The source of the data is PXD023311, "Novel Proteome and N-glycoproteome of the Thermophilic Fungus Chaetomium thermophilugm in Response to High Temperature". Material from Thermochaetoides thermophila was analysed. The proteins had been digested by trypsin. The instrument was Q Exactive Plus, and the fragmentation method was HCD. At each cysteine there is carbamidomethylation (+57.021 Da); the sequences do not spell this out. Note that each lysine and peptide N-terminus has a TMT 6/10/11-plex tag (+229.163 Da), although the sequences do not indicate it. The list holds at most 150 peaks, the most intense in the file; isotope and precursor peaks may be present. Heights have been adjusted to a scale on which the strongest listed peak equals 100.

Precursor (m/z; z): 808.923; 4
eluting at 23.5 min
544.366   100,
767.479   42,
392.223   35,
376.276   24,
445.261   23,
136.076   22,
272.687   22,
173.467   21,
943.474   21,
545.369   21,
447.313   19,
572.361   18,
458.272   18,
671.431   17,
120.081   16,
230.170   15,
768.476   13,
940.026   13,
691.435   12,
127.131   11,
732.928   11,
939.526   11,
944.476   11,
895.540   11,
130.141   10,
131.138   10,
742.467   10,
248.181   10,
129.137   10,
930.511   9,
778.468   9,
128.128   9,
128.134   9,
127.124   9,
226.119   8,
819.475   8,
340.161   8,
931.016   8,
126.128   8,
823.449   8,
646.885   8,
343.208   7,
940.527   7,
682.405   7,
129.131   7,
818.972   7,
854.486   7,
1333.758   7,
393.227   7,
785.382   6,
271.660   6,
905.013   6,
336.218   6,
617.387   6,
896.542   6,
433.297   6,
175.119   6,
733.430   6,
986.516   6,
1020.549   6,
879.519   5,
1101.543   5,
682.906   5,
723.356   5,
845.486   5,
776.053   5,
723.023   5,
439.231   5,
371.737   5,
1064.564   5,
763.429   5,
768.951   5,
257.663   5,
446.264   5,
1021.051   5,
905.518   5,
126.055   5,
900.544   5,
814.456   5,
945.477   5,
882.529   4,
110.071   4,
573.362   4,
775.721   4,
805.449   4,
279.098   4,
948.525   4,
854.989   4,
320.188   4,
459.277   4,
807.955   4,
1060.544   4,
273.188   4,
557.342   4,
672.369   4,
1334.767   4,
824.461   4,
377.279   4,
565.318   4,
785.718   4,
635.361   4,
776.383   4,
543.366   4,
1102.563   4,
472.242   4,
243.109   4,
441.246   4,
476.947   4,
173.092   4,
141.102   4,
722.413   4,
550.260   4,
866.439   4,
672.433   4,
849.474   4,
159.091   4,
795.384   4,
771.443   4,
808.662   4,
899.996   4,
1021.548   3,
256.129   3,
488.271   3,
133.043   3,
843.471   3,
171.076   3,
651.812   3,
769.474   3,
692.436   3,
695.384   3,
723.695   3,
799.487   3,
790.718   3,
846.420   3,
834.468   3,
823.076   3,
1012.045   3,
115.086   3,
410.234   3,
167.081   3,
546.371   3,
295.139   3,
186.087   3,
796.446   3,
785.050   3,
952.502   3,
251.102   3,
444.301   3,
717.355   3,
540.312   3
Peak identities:
| m/z | ion |
|---|---|
| 126.128 | reporter |
| 127.124 | reporter |
| 127.131 | reporter |
| 128.128 | reporter |
| 128.134 | reporter |
| 129.131 | reporter |
| 129.137 | reporter |
| 130.141 | reporter |
| 131.138 | reporter |
| 136.076 | Y immonium |
| 175.119 | y_1 |
| 230.170 | whole tag |
| 343.208 | y_3-H2O |
| 441.246 | y_4-NH3 |
| 445.261 | b_2 |
| 446.264 | b_2+i |
| 458.272 | y_4 |
| 459.277 | y_4+i |
| 540.312 | y_5-NH3 |
| 557.342 | y_5 |
| 722.413 | y_13-H2O^2 |
| 767.479 | y_7 |
| 768.476 | y_7+i |
| 769.474 | y_7+2i |
| 805.449 | b_6-H2O |
| 823.449 | b_6 |
| 895.540 | y_8 |
| 896.542 | y_8+i |
| 986.516 | b_7 |
| 1101.543 | b_8 |
| 1333.758 | y_12 |
| 1334.767 | y_12+i |
ID: NTPPPSYDNSGQVGQQPQNVQPIVPVSR
P(correct): 0.90
Runners-up: none
PTMs: only the fixed ones
Elemental formula: C137[13C]4H223N40[15N]O46
Intensity explained: 26%
Bonds covered: 10 of 27
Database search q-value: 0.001
Protein match: Cell division control protein (CTHT_0042820, G0SAM6)
Residues: 750-777
Organism: Chaetomium thermophilum
Neutral mass: 3231.663 Da
Order not fixed by the main ion series: N1-T2, P3-S6, N9-Q16, P17-V20, P22-I23, P25-S27